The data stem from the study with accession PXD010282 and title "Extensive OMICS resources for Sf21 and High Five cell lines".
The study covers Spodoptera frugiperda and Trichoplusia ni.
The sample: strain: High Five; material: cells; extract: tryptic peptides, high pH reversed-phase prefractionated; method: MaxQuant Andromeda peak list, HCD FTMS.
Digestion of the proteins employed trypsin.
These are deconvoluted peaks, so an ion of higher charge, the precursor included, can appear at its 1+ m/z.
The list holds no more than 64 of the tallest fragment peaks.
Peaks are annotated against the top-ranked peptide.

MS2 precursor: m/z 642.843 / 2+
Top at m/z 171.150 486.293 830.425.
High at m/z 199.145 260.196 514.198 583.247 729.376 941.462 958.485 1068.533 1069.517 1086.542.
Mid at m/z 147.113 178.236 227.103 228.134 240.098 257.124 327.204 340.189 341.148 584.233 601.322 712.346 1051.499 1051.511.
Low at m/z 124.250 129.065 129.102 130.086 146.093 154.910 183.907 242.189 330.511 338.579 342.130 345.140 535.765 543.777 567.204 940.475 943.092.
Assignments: 147.113 y(1); 260.196 y(2); 486.293 y(4); 601.322 y(5); 729.376 y(6); 830.425 y(7); 958.485 y(8); 1086.542 y(9); 543.777 y(9)(2+); 199.145 b(2); 327.204 b(3); 129.102 y(1)-H2O; 130.086 y(1)-NH3; 712.346 y(6)-NH3; 940.475 y(8)-H2O; 941.462 y(8)-NH3; 1068.533 y(9)-H2O; 1069.517 y(9)-NH3; 171.150 a(2); 227.103 internal-PE; 228.134 internal-VQ; 257.124 internal-QQ; 340.189 internal-PEL; 341.148 internal-QDP; 342.130 internal-DPE; 345.140 internal-TQD
Best match: VVQQTQDPELK [0.99]
Calculated mass: 1283.6721 Da; Intensity explained: 82%; Backbone bonds with an ion: 8 of 10; Protein match: Uncharacterized protein LOC113508393 isoform X1 (LOC113508393, A0A7E5X444); Species: Trichoplusia ni; Observed mass: 1283.671 Da